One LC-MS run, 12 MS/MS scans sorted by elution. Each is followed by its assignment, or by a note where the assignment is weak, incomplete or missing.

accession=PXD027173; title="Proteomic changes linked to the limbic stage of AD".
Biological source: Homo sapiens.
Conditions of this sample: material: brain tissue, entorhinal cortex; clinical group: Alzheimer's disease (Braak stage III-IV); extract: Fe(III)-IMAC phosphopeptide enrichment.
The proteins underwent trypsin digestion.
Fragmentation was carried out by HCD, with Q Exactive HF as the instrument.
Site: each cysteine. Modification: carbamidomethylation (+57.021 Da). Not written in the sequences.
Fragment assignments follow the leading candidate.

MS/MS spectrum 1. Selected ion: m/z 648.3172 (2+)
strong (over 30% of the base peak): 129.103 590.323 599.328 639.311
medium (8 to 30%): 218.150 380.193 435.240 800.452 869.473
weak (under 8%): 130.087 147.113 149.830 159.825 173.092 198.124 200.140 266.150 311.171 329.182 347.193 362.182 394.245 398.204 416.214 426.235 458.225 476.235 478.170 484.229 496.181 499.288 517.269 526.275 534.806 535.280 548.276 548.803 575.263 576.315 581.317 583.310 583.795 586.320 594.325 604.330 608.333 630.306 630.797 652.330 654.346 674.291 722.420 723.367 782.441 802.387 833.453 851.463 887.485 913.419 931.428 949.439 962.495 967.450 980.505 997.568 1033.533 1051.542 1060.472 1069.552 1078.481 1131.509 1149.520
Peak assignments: y1-H2O at 129.103 | y1-NH3 at 130.087 | y1 at 147.113 | a2 at 173.092 | y2-H2O at 200.140 | y2 at 218.150 | b3-H2O at 311.171 | b3 at 329.182 | y3 at 347.193 | b4-H3PO4 at 398.204 | b8-H3PO4^2 at 426.235 | y8-H3PO4^2 at 435.240 | y4-H2O at 458.225 | y4 at 476.235 | b4-H2O at 478.170 | y8^2 at 484.229 | b4 at 496.181 | y9-H3PO4^2 at 499.288 | b10-H3PO4^2 at 526.275 | y10-H3PO4^2 at 534.806 | y9^2 at 548.276 | b10^2 at 575.263 | PVKEE internal at 583.310 | y10^2 at 583.795 | y5-H2O at 586.320 | b6-H3PO4 at 594.325 | prec-H3PO4^2 at 599.328 | y5 at 604.330 | prec-H2O^2 at 639.311 | PVKEEA internal at 654.346 | b6-H2O at 674.291 | b7-H3PO4 at 722.420 | y7-H2O at 782.441 | y7 at 800.452 | b7-H2O at 802.387 | b8-H3PO4 at 851.463 | y8-H3PO4 at 869.473 | b8-H2O at 931.428 | b8 at 949.439 | y8 at 967.450 | b9-H3PO4 at 980.505 | y9-H3PO4 at 997.568 | b10-H3PO4 at 1051.542 | b9-H2O at 1060.472 | b9 at 1078.481 | b10-H2O at 1131.509 | b10 at 1149.520
Ranked matches:
  EAKS[Phospho]PVKEEAK, secure, 99%

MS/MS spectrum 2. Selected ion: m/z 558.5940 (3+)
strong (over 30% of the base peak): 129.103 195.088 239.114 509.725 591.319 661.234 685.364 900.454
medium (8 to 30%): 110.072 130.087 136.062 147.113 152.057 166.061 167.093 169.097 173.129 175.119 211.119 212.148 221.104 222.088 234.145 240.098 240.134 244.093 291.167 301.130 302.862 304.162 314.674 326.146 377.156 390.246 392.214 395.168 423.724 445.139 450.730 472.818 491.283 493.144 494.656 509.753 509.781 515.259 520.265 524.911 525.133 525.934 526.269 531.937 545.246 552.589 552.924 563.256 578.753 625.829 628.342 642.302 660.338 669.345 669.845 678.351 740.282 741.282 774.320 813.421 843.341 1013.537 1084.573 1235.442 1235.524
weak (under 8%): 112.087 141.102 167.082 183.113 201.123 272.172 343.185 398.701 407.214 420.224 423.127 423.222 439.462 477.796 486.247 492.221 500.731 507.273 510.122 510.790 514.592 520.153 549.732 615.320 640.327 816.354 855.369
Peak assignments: imm(H) at 110.072 | y1-H2O at 129.103 | y1-NH3 at 130.087 | PA-CO internal at 141.102 | y1 at 147.113 | GH-CO internal at 167.093 | PA internal at 169.097 | LS-CO internal at 173.129 | LS-H2O internal at 183.113 | GH internal at 195.088 | LS internal at 201.123 | a2 at 211.119 | b2-H2O at 221.104 | y2 at 234.145 | b2 at 239.114 | y3 at 291.167 | y6^2 at 314.674 | b3 at 326.146 | y7^2 at 343.185 | y4 at 392.214 | b4-H3PO4 at 395.168 | y8-NH3^2 at 398.701 | y8^2 at 407.214 | SS[Phospho]PA internal at 423.127 | y9^2 at 450.730 | y5 at 491.283 | b5-H3PO4 at 492.221 | b4 at 493.144 | y10^2 at 507.273 | y15^3 at 524.911 | prec-H3PO4^3 at 525.934 | prec-H3PO4^3+i at 526.269 | prec-H2O^3 at 552.589 | prec-H2O^3+i at 552.924 | b6-H3PO4 at 563.256 | y12^2 at 591.319 | y13-H3PO4^2 at 625.829 | y6 at 628.342 | b6 at 661.234 | y14-H3PO4^2 at 669.345 | y14-H3PO4^2+i at 669.845 | y7 at 685.364 | b7 at 774.320 | y8 at 813.421 | b8-H2O at 843.341 | y9 at 900.454 | y10 at 1013.537 | y11 at 1084.573
Ranked matches:
  THSS[Phospho]PALSQGHVTGSK, secure, 99%

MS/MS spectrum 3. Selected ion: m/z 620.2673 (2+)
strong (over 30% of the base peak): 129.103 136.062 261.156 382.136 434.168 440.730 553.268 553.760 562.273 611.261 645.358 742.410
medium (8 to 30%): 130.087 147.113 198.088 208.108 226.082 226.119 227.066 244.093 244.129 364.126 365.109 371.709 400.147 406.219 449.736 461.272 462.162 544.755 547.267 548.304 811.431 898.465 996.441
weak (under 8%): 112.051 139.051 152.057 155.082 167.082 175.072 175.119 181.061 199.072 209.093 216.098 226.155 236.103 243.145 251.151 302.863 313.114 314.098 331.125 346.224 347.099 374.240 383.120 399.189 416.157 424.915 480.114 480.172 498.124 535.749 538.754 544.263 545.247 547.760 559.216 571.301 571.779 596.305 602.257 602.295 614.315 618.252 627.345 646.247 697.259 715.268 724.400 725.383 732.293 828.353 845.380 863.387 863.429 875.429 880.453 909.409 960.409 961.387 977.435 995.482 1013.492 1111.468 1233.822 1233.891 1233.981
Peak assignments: y1 at 175.119 | b2-H2O at 198.088 | b2-NH3 at 199.072 | b2 at 216.098 | b3-H2O at 313.114 | b3-NH3 at 314.098 | b3 at 331.125 | y6^2 at 371.709 | b4-H3PO4 at 400.147 | y7-H3PO4^2 at 406.219 | b4-H2O at 480.114 | b4 at 498.124 | prec-H2O^2 at 611.261 | y6-H2O at 724.400 | y6-NH3 at 725.383 | y6 at 742.410 | y7-H3PO4 at 811.431 | y7 at 909.409 | y9-H3PO4 at 1013.492 | y9 at 1111.468
Ranked matches:
  QSDS[Phospho]DLIPER, secure, 98%

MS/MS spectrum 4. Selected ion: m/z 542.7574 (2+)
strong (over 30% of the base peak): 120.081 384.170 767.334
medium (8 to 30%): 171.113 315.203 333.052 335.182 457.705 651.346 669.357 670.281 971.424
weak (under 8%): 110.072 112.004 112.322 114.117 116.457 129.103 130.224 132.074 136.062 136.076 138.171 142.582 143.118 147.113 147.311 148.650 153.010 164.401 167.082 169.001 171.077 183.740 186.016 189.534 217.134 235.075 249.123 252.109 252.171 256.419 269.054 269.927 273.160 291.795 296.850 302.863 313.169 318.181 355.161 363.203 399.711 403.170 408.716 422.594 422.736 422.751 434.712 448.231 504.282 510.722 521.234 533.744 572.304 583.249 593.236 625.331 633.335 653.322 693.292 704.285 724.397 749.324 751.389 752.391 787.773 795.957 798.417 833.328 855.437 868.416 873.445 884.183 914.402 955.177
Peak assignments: imm(F) at 120.081 | y1-H2O at 129.103 | a2 at 143.118 | y1 at 147.113 | b2 at 171.113 | TS[Phospho] internal at 269.054 | y3 at 315.203 | b3 at 318.181 | y7-H3PO4^2 at 335.182 | y7^2 at 384.170 | y8-H3PO4^2 at 408.716 | y8^2 at 457.705 | y6-H3PO4 at 572.304 | y5 at 583.249 | y7-H3PO4 at 669.357 | y6 at 670.281 | y7-H2O at 749.324 | y7 at 767.334 | y9-H3PO4 at 873.445 | y8 at 914.402 | y9 at 971.424
Ranked matches:
  IGFPSTS[Phospho]PAK, favoured, 80%
  IGFPST[Phospho]SPAK, outside chance, 15%

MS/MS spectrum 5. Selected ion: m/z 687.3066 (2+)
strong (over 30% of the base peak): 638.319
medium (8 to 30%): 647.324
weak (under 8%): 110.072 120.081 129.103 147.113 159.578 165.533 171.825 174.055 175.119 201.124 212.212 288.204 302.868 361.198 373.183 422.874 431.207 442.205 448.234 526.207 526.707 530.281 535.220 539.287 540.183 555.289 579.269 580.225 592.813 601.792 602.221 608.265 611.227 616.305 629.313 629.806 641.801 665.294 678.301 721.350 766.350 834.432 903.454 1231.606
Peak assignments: y1 at 175.119 | y2 at 288.204 | b3 at 373.183 | y3-NH3 at 431.207 | b4-H3PO4 at 442.205 | y3 at 448.234 | y8-H3PO4^2 at 530.281 | b4 at 540.183 | b5-H3PO4 at 555.289 | y8^2 at 579.269 | y4 at 608.265 | prec-H3PO4^2 at 638.319 | prec-H2O^2 at 678.301 | y5 at 721.350 | b6 at 766.350 | y6 at 834.432 | y7-H3PO4 at 903.454
Ranked matches:
  TDRS[Phospho]ILCCLR, secure, 99%

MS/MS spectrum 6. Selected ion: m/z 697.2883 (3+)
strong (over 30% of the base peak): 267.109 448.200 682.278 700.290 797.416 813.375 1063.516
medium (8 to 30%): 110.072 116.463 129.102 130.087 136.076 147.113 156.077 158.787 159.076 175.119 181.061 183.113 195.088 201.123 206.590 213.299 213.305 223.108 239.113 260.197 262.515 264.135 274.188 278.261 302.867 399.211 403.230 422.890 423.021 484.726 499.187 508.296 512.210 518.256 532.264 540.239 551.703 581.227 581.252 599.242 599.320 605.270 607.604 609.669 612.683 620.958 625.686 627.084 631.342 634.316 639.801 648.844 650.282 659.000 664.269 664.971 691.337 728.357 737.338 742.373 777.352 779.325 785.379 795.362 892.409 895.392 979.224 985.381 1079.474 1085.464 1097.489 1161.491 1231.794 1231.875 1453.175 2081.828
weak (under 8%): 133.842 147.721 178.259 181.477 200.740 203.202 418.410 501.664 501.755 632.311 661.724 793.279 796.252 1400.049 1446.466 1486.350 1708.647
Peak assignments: imm(H) at 110.072 | y1 at 175.119 | b2 at 195.088 | y2 at 274.188 | y7-H3PO4^2 at 399.211 | y3 at 403.230 | y7^2 at 448.200 | b5 at 512.210 | y4 at 518.256 | b6-H2O at 581.227 | b6 at 599.242 | y5 at 631.342 | b7-H2O at 682.278 | b7 at 700.290 | a8 at 785.379 | b8-H2O at 795.362 | y7-H3PO4 at 797.416 | b8 at 813.375 | y7 at 895.392 | b11-H3PO4 at 1097.489
Ranked matches:
  GHSETSTLSS[Phospho]QPS[Phospho]IDEVR, uncertain, 55%
  GHSETSTLS[Phospho]SQPS[Phospho]IDEVR, uncertain, 45%

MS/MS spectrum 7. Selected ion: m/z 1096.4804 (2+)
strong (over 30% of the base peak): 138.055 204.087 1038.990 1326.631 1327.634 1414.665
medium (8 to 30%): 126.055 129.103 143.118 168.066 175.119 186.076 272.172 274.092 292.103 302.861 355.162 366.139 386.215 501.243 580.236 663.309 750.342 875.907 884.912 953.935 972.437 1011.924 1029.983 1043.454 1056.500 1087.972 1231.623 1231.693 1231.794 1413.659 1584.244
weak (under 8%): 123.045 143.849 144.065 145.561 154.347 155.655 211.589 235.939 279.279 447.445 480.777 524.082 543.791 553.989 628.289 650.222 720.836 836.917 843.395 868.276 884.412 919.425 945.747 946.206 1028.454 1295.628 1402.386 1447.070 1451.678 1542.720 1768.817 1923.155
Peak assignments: a2 at 143.118 | y1 at 175.119 | y2 at 272.172 | PEQ internal at 355.162 | y3 at 386.215 | y4 at 501.243 | y7 at 843.395 | y16^2 at 884.412 | y8 at 972.437 | prec-NH3^2 at 1087.972 | y12 at 1326.631 | y13 at 1413.659
Ranked matches:
  GLSS[Phospho]PEQSPGTVEENVDNPR, favoured, 75%
  GLS[Phospho]SPEQSPGTVEENVDNPR, outside chance, 15%

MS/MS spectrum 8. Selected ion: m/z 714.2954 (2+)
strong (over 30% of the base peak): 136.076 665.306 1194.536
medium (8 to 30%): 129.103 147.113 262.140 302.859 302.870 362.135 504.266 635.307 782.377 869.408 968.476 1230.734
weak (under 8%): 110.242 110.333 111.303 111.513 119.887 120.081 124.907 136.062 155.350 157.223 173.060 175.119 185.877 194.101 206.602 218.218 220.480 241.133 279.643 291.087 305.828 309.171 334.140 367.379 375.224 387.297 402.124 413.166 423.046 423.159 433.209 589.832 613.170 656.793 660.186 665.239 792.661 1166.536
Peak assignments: imm(F) at 120.081 | y1-H2O at 129.103 | imm(Y) at 136.076 | y1 at 147.113 | y2 at 262.140 | b3-H3PO4 at 362.135 | y3 at 375.224 | y4 at 504.266 | y5 at 635.307 | prec-H3PO4^2 at 665.306 | y6 at 782.377 | y7 at 869.408 | y8 at 968.476 | y10-H3PO4 at 1166.536
Ranked matches:
  YS[Phospho]EVSFMELDK, secure, 99%

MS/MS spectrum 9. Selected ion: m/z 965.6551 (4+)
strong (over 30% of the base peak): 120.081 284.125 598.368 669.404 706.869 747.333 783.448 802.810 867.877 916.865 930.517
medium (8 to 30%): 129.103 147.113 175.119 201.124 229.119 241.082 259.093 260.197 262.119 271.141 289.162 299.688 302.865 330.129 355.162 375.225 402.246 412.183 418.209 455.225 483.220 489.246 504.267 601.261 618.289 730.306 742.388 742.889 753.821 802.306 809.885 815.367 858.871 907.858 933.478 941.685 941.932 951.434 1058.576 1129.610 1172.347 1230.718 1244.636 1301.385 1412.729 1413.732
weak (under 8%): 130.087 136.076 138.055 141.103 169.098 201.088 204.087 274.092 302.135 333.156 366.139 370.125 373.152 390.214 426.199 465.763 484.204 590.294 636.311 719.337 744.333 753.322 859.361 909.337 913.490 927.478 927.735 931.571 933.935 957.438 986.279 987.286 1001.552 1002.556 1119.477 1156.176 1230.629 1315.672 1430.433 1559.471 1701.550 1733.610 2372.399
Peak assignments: imm(F) at 120.081 | a2 at 129.103 | AP-CO internal at 141.103 | AP internal at 169.098 | y1 at 175.119 | AE internal at 201.088 | EE-H2O internal at 241.082 | EE internal at 259.093 | NF internal at 262.119 | b3 at 271.141 | PAD internal at 284.125 | y2 at 289.162 | y5^2 at 299.688 | AEE internal at 330.129 | NFA internal at 333.156 | APAD internal at 355.162 | PM[Oxidation]Q internal at 373.152 | a4 at 390.214 | y3 at 402.246 | PADAG internal at 412.183 | b4 at 418.209 | y8^2 at 465.763 | PADAGA internal at 483.220 | b5 at 489.246 | a6 at 590.294 | y5 at 598.368 | b6-NH3 at 601.261 | b6 at 618.289 | y6 at 669.404 | y14^2 at 706.869 | a7 at 719.337 | b7-NH3 at 730.306 | y15^2 at 742.388 | y15^2+i at 742.889 | b7 at 747.333 | y7 at 783.448 | y8-NH3 at 913.490 | y8 at 930.517 | y9 at 1001.552 | y9+i at 1002.556 | y10 at 1058.576 | b10 at 1119.477 | y11 at 1129.610 | y12 at 1244.636 | y13 at 1315.672 | y14 at 1412.729 | y14+i at 1413.732
Ranked matches:
  GVNFAEEPM[Oxidation]QSDS[Phospho]EDGEEEEAAPADAGAFNAPVINR, uncertain, 60%
  GVNFAEEPM[Oxidation]QS[Phospho]DSEDGEEEEAAPADAGAFNAPVINR, uncertain, 40%

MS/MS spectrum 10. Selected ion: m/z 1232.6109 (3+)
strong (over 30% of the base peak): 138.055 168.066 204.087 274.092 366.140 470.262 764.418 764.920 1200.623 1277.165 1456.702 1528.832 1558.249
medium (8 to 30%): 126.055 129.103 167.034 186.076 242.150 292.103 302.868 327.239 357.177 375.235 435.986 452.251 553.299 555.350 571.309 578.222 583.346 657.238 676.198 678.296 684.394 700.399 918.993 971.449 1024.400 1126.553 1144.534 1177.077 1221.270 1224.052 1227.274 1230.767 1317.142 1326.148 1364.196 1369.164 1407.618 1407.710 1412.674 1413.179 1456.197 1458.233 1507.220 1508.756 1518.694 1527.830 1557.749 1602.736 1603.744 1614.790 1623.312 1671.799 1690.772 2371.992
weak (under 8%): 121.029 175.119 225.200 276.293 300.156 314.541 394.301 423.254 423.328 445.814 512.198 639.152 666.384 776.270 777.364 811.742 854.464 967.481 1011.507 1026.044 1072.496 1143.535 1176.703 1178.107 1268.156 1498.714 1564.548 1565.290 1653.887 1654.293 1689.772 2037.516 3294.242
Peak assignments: y1 at 175.119 | b3 at 242.150 | y3 at 375.235 | b5-H2O at 452.251 | b5 at 470.262 | a6 at 555.350 | b6 at 583.346 | b7-H2O at 666.384 | b7 at 684.394 | y6 at 700.399 | y14^2 at 764.418 | y14^2+i at 764.920 | b9-H2O at 854.464 | y18^2 at 967.481 | y20-H3PO4^2 at 1026.044 | y25-NH3^2 at 1317.142 | y26^2 at 1369.164 | y27^2 at 1412.674 | y27^2+i at 1413.179 | y28^2 at 1456.197 | y28^2+i at 1456.702 | b30^2 at 1498.714 | y14 at 1527.830 | y14+i at 1528.832
Ranked matches:
  IGALDLTTSSSPTTTTQSPAAS[Phospho]PPPHTGQIPLDLSR, probable, 85%

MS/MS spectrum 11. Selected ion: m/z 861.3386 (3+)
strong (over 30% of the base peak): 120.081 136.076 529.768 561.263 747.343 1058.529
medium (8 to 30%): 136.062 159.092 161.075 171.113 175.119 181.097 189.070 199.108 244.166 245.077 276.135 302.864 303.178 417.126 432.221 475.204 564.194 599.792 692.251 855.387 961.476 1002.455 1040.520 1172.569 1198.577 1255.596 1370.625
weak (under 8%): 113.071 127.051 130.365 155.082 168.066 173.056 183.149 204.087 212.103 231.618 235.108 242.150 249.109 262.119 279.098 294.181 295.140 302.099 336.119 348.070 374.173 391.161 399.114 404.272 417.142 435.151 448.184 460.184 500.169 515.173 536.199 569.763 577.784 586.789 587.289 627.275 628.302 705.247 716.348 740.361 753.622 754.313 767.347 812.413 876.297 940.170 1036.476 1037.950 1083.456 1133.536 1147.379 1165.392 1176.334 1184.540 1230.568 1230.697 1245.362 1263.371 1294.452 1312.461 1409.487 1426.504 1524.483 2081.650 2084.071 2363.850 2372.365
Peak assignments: imm(F) at 120.081 | imm(W) at 159.092 | PT-CO internal at 171.113 | b2 at 173.056 | y1 at 175.119 | PT-H2O internal at 181.097 | PT internal at 199.108 | NP internal at 212.103 | SF internal at 235.108 | DE internal at 245.077 | FN internal at 262.119 | FQ internal at 276.135 | b3 at 302.099 | y2 at 303.178 | y5^2 at 374.173 | DFQ internal at 391.161 | b4-H2O at 399.114 | b4 at 417.126 | y3 at 432.221 | y8^2 at 529.768 | a5 at 536.199 | y4 at 561.263 | b5 at 564.194 | y9-H2O^2 at 577.784 | y9^2 at 586.789 | b6 at 692.251 | y5 at 747.343 | b8-H3PO4 at 876.297 | y7 at 961.476 | y8-H2O at 1040.520 | y8 at 1058.529 | b11-H3PO4 at 1165.392 | y9 at 1172.569 | b10 at 1176.334 | b11-H2O at 1245.362 | b11 at 1263.371 | b12-H3PO4 at 1312.461 | b13-H3PO4 at 1426.504 | b13 at 1524.483
Ranked matches:
  GDEDFQS[Phospho]DSDSFNPTLWEEQR, uncertain, 60%
  GDEDFQSDS[Phospho]DSFNPTLWEEQR, outside chance, 35%

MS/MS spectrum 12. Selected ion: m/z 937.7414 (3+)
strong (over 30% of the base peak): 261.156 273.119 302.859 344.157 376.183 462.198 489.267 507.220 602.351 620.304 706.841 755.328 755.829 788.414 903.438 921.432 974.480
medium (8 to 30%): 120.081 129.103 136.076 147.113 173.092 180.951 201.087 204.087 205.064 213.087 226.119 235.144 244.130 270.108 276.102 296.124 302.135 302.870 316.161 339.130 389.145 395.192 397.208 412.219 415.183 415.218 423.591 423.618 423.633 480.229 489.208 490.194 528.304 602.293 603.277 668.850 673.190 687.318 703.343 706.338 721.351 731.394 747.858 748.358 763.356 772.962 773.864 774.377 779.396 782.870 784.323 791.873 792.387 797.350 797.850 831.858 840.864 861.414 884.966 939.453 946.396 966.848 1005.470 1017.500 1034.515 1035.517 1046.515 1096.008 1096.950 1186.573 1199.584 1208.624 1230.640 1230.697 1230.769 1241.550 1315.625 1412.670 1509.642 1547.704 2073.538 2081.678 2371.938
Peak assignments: y1-H2O at 129.103 | imm(Y) at 136.076 | y1 at 147.113 | TA internal at 173.092 | AE internal at 201.087 | PD internal at 213.087 | y2-NH3 at 244.130 | y2 at 261.156 | PDG internal at 270.108 | b3 at 273.119 | TAE internal at 302.135 | a4 at 316.161 | b4 at 344.157 | y3 at 376.183 | DGEI internal at 415.183 | LTAE internal at 415.218 | b5-H2O at 489.208 | y4 at 489.267 | b5-NH3 at 490.194 | b5 at 507.220 | b6-H2O at 602.293 | y5 at 602.351 | b6-NH3 at 603.277 | b6 at 620.304 | b7-H2O at 703.343 | y14-H3PO4^2 at 706.338 | b7 at 721.351 | y6 at 731.394 | y14^2 at 755.328 | y14^2+i at 755.829 | b8-H2O at 774.377 | y7 at 788.414 | b8 at 792.387 | y8 at 903.438 | b9 at 921.432 | y9 at 974.480 | b10 at 1034.515 | y12-H3PO4 at 1199.584 | y14 at 1509.642
Ranked matches:
  TGNAYLTAELST[Phospho]PDGS[Phospho]VADGEILDNK, uncertain, 60%
  TGNAYLTAELS[Phospho]TPDGS[Phospho]VADGEILDNK, outside chance, 35%